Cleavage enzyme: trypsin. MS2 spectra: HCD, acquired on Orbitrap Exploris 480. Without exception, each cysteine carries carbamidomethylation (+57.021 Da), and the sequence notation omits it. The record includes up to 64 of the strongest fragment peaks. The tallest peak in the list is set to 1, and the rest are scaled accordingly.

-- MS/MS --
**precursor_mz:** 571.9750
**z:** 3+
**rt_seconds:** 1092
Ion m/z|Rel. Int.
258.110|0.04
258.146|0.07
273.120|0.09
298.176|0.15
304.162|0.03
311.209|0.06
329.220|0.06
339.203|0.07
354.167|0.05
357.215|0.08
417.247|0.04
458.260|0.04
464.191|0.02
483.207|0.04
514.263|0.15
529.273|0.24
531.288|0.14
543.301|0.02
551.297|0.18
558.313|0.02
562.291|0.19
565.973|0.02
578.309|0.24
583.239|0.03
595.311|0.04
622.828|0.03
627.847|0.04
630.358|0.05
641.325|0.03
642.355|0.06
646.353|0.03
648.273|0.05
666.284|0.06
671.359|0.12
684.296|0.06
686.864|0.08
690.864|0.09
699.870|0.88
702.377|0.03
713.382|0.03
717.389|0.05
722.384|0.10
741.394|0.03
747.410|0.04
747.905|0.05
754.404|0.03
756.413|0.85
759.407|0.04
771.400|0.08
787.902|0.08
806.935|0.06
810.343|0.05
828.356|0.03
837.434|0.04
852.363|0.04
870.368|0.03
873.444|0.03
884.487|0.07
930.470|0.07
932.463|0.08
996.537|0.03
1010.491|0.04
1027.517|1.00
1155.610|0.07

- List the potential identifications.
  TTLGSVKPGDQVNLER (99%)

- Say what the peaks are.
  1027.517 (y9) | 699.870 (y13^2) | 756.413 (y14^2) | 578.309 (y10^2) | 514.263 (y9^2) | 298.176 (b3-18) | 531.288 (y4) | 671.359 (y12^2) | 690.864 (y13-18^2) | 357.215 (internal LGSV) | 258.146 (internal LGS) | 1155.610 (y10) | 930.470 (y8) | 806.935 (y15^2) | 630.358 (y5) | 747.905 (y14-17^2) | 747.410 (y14-18^2) | 627.847 (y11^2) | 417.247 (y3) | 1010.491 (y9-17) | 304.162 (y2) | 741.394 (y6-17) | 873.444 (y7) | 565.973 (prec-18^3)

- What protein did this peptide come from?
  Riboflavin synthase (ribE, Q1D348), residues 69 to 84.

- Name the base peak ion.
  The signal at m/z 1027.517 is annotated y9: the last 9 residues (PGDQVNLER), charge 1+.